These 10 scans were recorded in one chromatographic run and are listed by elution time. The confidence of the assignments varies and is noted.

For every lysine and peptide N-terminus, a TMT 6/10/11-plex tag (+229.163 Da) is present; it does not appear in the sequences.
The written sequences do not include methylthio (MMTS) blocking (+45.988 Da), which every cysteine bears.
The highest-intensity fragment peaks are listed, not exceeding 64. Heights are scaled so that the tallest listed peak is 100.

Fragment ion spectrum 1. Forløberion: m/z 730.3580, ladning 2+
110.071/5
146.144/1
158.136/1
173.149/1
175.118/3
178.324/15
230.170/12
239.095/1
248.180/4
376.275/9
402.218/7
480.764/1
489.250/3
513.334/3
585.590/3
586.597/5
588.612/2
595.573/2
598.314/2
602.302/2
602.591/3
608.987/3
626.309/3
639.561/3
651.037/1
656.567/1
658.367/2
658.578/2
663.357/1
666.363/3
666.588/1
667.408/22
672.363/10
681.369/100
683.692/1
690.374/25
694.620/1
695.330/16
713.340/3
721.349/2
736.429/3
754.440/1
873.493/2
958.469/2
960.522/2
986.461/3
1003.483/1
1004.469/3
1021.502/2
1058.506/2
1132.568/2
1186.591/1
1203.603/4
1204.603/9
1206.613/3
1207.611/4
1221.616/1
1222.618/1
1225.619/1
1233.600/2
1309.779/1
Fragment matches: 376.275 = y(1) | 513.334 = y(2) | 667.408 = y(4) | 1058.506 = y(7) | 402.218 = b(2) | 489.250 = b(3) | 626.309 = b(4) | 736.429 = y(5)-H3PO4 | 873.493 = y(6)-H3PO4 | 960.522 = y(7)-H3PO4 | 480.764 = y(7)-H3PO4 2+ | 695.330 = b(5)-H3PO4 | 986.461 = b(8)-H3PO4 | 598.314 = a(4) | 681.369 = precursor-H3PO4 2+ | 721.349 = precursor-H2O 2+ | 110.071 = Imm-H | 230.170 = cleaved tag
Putative IDs:
1. GDSHS[+79.9663]PGHK | 99%

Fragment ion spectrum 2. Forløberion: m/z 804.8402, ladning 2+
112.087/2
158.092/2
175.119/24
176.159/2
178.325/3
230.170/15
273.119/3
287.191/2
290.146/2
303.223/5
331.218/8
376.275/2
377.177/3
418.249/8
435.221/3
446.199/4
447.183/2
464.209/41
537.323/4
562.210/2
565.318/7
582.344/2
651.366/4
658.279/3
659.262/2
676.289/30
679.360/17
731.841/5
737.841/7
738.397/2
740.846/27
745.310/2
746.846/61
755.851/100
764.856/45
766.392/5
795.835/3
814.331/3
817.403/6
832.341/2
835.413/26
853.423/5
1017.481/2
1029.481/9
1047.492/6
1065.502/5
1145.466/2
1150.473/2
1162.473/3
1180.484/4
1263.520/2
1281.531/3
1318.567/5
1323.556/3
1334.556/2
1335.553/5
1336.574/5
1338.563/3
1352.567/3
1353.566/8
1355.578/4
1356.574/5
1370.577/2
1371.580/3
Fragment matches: 175.119 = y(1) | 290.146 = y(2) | 377.177 = y(3) | 464.209 = y(4) | 676.289 = y(6) | 331.218 = b(1) | 418.249 = b(2) | 565.318 = b(3) | 679.360 = b(4) | 766.392 = b(5) | 1145.466 = b(8) | 158.092 = y(1)-NH3 | 273.119 = y(2)-NH3 | 446.199 = y(4)-H2O | 447.183 = y(4)-NH3 | 562.210 = y(5)-NH3 | 658.279 = y(6)-H2O | 659.262 = y(6)-NH3 | 745.310 = y(7)-H3PO4 | 832.341 = y(8)-H3PO4 | 1180.484 = y(11)-H3PO4 | 835.413 = b(6)-H3PO4 | 1047.492 = b(8)-H3PO4 | 1336.574 = b(11)-H3PO4 | 303.223 = a(1) | 537.323 = a(3) | 651.366 = a(4) | 738.397 = a(5) | 755.851 = precursor-H3PO4 2+ | 795.835 = precursor-H2O 2+ | 112.087 = Imm-R-NH3 | 230.170 = cleaved tag
Putative IDs:
1. TSFNSS[+79.9663]PDSSDR | 99%

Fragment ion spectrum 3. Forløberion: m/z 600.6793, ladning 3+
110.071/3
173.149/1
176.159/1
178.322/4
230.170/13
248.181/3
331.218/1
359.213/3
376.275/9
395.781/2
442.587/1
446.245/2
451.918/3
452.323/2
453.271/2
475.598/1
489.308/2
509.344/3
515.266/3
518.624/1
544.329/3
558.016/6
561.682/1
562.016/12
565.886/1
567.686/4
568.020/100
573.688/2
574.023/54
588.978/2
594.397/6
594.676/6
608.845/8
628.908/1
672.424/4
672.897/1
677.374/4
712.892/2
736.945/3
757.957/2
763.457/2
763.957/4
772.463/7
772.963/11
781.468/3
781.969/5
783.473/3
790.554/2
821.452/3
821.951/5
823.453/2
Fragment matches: 376.275 = y(1) | 790.554 = y(3) | 395.781 = y(3) 2+ | 452.323 = y(4) 2+ | 509.344 = y(5) 2+ | 565.886 = y(6) 2+ | 594.397 = y(7) 2+ | 359.213 = b(1) | 446.245 = b(2) | 628.908 = y(8)-H3PO4 2+ | 672.424 = y(9)-H3PO4 2+ | 515.266 = b(3)-H3PO4 | 331.218 = a(1) | 568.020 = precursor-H3PO4 3+ | 594.676 = precursor-H2O 3+ | 230.170 = cleaved tag
Putative IDs:
1. ESS[+79.9663]GLNLGKK | 99%

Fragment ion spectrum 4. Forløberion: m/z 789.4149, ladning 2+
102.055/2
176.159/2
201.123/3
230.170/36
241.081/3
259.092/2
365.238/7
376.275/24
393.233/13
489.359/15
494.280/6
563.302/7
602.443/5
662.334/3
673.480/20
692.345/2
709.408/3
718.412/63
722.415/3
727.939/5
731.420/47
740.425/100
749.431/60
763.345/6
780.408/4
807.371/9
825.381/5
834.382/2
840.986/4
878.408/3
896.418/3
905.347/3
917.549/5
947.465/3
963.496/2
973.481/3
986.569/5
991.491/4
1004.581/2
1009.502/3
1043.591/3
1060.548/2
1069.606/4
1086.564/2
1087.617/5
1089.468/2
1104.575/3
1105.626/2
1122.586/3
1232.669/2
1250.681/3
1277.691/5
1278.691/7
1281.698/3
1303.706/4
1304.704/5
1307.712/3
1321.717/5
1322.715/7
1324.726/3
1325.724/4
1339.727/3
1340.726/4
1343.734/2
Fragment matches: 376.275 = y(1) | 489.359 = y(2) | 602.443 = y(3) | 673.480 = y(4) | 917.549 = y(6) | 393.233 = b(1) | 494.280 = b(2) | 905.347 = b(5) | 1089.468 = b(7) | 986.569 = y(7)-H3PO4 | 1087.617 = y(8)-H3PO4 | 563.302 = b(3)-H3PO4 | 692.345 = b(4)-H3PO4 | 807.371 = b(5)-H3PO4 | 878.408 = b(6)-H3PO4 | 991.491 = b(7)-H3PO4 | 1104.575 = b(8)-H3PO4 | 365.238 = a(1) | 740.425 = precursor-H3PO4 2+ | 780.408 = precursor-H2O 2+ | 102.055 = Imm-E | 230.170 = cleaved tag
Putative IDs:
1. YTS[+79.9663]EDAILK | 98%

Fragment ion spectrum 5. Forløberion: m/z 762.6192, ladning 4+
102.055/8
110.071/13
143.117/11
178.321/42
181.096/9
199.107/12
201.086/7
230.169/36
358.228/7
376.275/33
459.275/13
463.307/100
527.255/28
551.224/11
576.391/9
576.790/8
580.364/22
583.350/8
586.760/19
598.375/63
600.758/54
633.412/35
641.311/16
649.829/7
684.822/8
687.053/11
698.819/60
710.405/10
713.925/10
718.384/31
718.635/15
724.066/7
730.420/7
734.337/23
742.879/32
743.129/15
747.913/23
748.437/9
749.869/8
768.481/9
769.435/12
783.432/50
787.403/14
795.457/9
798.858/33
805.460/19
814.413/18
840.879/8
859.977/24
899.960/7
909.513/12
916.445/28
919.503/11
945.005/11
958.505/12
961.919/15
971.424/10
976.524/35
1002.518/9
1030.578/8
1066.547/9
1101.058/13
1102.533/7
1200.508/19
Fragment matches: 376.275 = y(1) | 463.307 = y(2) | 576.391 = y(3) | 633.412 = y(4) | 748.437 = y(5) | 805.460 = y(6) | 919.503 = y(7) | 976.524 = y(8) | 551.224 = b(7) 2+ | 1200.508 = b(8) | 600.758 = b(8) 2+ | 698.819 = b(10) 2+ | 734.337 = b(11) 2+ | 798.858 = b(12) 2+ | 958.505 = y(8)-H2O | 583.350 = b(3)-H2O | 1102.533 = b(8)-H3PO4 | 649.829 = b(10)-H3PO4 2+ | 749.869 = b(12)-H3PO4 2+ | 971.424 = b(16)-NH3 2+ | 201.086 = internal AE | 102.055 = Imm-E | 230.169 = cleaved tag
Putative IDs:
1. RQSS[+79.9663]PSCVPVAETSSSIGNGDGISK | 70%
2. RQSSPS[+79.9663]CVPVAETSSSIGNGDGISK | 15%
3. RQS[+79.9663]SPSCVPVAETSSSIGNGDGISK | 10%

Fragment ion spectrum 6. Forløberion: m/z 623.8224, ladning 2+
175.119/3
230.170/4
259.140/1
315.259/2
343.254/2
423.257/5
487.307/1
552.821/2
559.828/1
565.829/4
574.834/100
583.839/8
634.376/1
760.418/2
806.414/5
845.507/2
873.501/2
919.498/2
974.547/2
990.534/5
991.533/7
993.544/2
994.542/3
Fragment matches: 175.119 = y(1) | 343.254 = b(1) | 487.307 = b(3) | 634.376 = b(4) | 259.140 = y(2)-NH3 | 806.414 = y(8)-H3PO4 | 760.418 = b(6)-H3PO4 | 873.501 = b(7)-H3PO4 | 974.547 = b(8)-H3PO4 | 315.259 = a(1) | 574.834 = precursor-H3PO4 2+ | 230.170 = cleaved tag
Putative IDs:
1. LGSFGS[+79.9663]ITR | 98%

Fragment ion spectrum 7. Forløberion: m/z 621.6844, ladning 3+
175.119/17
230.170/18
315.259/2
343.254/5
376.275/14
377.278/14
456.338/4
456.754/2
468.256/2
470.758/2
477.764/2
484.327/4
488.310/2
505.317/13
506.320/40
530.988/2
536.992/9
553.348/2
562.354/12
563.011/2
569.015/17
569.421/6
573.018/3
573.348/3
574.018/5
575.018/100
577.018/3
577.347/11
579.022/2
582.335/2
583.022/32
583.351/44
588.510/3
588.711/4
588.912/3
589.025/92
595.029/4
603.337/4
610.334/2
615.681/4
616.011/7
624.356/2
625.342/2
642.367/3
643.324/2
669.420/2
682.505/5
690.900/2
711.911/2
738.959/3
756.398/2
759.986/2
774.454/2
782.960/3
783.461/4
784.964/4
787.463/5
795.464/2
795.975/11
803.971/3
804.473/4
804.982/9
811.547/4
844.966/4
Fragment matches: 175.119 = y(1) | 642.367 = y(5) | 343.254 = b(1) | 456.338 = b(2) | 569.421 = b(3) | 682.505 = b(4) | 811.547 = b(5) | 484.327 = b(6) 2+ | 844.966 = b(12) 2+ | 624.356 = y(5)-H2O | 625.342 = y(5)-NH3 | 477.764 = y(8)-H3PO4 2+ | 711.911 = y(12)-H3PO4 2+ | 562.354 = b(8)-H3PO4 2+ | 795.975 = b(12)-H3PO4 2+ | 315.259 = a(1) | 589.025 = precursor-H3PO4 3+ | 615.681 = precursor-H2O 3+ | 616.011 = precursor-NH3 3+ | 468.256 = internal PVRD | 230.170 = cleaved tag
Putative IDs:
1. LLLLERSS[+79.9663]PVRDR | 90%
2. LLLLERS[+79.9663]SPVRDR | 10%

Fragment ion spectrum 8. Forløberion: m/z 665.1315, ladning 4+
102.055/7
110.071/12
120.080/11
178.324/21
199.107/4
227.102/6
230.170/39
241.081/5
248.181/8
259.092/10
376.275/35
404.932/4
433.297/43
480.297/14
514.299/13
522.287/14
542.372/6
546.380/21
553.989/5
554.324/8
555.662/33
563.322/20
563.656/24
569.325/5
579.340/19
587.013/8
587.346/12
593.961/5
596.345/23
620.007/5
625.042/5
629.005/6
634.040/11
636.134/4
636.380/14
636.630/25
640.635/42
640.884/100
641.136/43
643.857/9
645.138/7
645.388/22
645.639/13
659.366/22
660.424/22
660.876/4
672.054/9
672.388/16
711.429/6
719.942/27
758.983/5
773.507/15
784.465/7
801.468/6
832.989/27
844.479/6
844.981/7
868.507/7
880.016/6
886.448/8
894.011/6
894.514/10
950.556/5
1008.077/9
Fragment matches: 376.275 = y(1) | 433.297 = y(2) | 546.380 = y(3) | 660.424 = y(4) | 773.507 = y(5) | 522.287 = b(8) 2+ | 629.005 = b(13) 3+ | 758.983 = y(10)-H3PO4 2+ | 844.479 = b(12)-H3PO4 2+ | 894.011 = b(13)-H3PO4 2+ | 950.556 = b(14)-H3PO4 2+ | 640.635 = precursor-H3PO4 4+ | 660.876 = precursor-NH3 4+ | 102.055 = Imm-E | 120.080 = Imm-F | 230.170 = cleaved tag | 640.884 = precursor-H3PO4 4+ M+1 | 641.136 = precursor-H3PO4 4+ M+2 | 844.981 = b(12)-H3PO4 2+ M+1 | 894.514 = b(13)-H3PO4 2+ M+1
Putative IDs:
1. VRGEVASDAKS[+79.9663]FVLNLGK | 85%

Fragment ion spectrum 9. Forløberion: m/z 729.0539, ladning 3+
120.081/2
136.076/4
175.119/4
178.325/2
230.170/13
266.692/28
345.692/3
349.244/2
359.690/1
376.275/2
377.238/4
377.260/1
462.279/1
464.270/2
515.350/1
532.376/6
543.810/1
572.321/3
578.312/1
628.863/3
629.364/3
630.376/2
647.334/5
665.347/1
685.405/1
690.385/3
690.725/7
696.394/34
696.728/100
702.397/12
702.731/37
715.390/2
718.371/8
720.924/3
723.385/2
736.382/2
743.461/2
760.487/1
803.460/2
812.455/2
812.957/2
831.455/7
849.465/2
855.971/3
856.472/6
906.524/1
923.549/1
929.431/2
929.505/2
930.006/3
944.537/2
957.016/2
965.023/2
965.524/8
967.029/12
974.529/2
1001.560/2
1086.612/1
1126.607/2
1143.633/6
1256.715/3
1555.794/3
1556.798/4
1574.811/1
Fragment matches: 175.119 = y(1) | 532.376 = y(2) | 266.692 = y(2) 2+ | 760.487 = y(4) | 923.549 = y(5) | 462.279 = y(5) 2+ | 1086.612 = y(6) | 543.810 = y(6) 2+ | 1143.633 = y(7) | 572.321 = y(7) 2+ | 1256.715 = y(8) | 628.863 = y(8) 2+ | 685.405 = y(9) 2+ | 720.924 = y(10) 2+ | 377.238 = b(1) | 464.270 = b(2) | 578.312 = b(4) | 929.431 = b(7) | 515.350 = y(2)-NH3 | 630.376 = y(3)-NH3 | 743.461 = y(4)-NH3 | 906.524 = y(5)-NH3 | 1126.607 = y(7)-NH3 | 812.455 = y(13)-H3PO4 2+ | 855.971 = y(14)-H3PO4 2+ | 647.334 = b(5)-H3PO4 | 718.371 = b(6)-H3PO4 | 831.455 = b(7)-H3PO4 | 944.537 = b(8)-H3PO4 | 1001.560 = b(9)-H3PO4 | 1555.794 = b(13)-H3PO4 | 349.244 = a(1) | 696.394 = precursor-H3PO4 3+ | 120.081 = Imm-F | 136.076 = Imm-Y | 230.170 = cleaved tag | 629.364 = y(8) 2+ M+1 | 812.957 = y(13)-H3PO4 2+ M+1 | 1556.798 = b(13)-H3PO4 M+1
Putative IDs:
1. FSGGS[+79.9663]AIIGYYLDKR | 99%

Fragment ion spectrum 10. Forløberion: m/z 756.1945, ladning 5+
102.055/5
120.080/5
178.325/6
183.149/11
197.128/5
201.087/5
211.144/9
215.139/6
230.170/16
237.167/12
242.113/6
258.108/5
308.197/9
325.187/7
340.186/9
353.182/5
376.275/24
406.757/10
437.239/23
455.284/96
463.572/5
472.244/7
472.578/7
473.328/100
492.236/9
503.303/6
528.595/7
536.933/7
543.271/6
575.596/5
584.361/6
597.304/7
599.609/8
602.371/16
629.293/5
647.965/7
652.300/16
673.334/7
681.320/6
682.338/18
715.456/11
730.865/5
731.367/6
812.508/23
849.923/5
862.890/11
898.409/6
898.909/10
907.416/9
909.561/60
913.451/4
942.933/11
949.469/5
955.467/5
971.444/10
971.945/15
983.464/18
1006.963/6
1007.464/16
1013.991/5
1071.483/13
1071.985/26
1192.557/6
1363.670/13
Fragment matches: 376.275 = y(1) | 473.328 = y(2) | 237.167 = y(2) 2+ | 602.371 = y(3) | 715.456 = y(4) | 812.508 = y(5) | 406.757 = y(5) 2+ | 909.561 = y(6) | 455.284 = y(6) 2+ | 503.303 = b(3) | 652.300 = b(4) | 983.464 = b(7) | 492.236 = b(7) 2+ | 597.304 = b(9) 2+ | 907.416 = b(15) 2+ | 942.933 = b(16) 2+ | 971.444 = b(17) 2+ | 1006.963 = b(18) 2+ | 1071.483 = b(19) 2+ | 584.361 = y(3)-H2O | 1363.670 = b(11)-H3PO4 | 682.338 = b(11)-H3PO4 2+ | 730.865 = b(12)-H3PO4 2+ | 862.890 = b(14)-H2O 2+ | 898.409 = b(15)-H2O 2+ | 955.467 = a(7) | 183.149 = internal PL-CO | 197.128 = internal LT-H2O | 201.087 = internal AE | 211.144 = internal PL | 215.139 = internal LT | 258.108 = internal GAE | 308.197 = internal IPP | 340.186 = internal PLE | 353.182 = internal PPSA | 437.239 = internal PPLE | 102.055 = Imm-E | 230.170 = cleaved tag | 731.367 = b(12)-H3PO4 2+ M+1 | 898.909 = b(15)-H2O 2+ M+1 | 971.945 = b(17) 2+ M+1 | 1071.985 = b(19) 2+ M+1
Putative IDs:
1. SSVCPPHPLTS[+79.9663]PPSAAGAELGALTASIPPLEPK | 80%
2. SSVCPPHPLT[+79.9663]SPPSAAGAELGALTASIPPLEPK | 20%

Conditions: Sample: Mus musculus. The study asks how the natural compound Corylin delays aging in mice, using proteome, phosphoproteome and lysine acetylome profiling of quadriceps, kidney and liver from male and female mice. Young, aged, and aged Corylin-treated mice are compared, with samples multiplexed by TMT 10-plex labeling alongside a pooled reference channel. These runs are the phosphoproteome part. Sample conditions: strain: C57BL/6J; material: quadriceps muscle; extract: TiO2 phosphopeptide enrichment (acetyl-lysine flow-through); sex: female; mixed groups: young, aged, aged + Corylin, pooled reference. Proteolytic enzyme: trypsin. Instrument of acquisition: Orbitrap Fusion Lumos.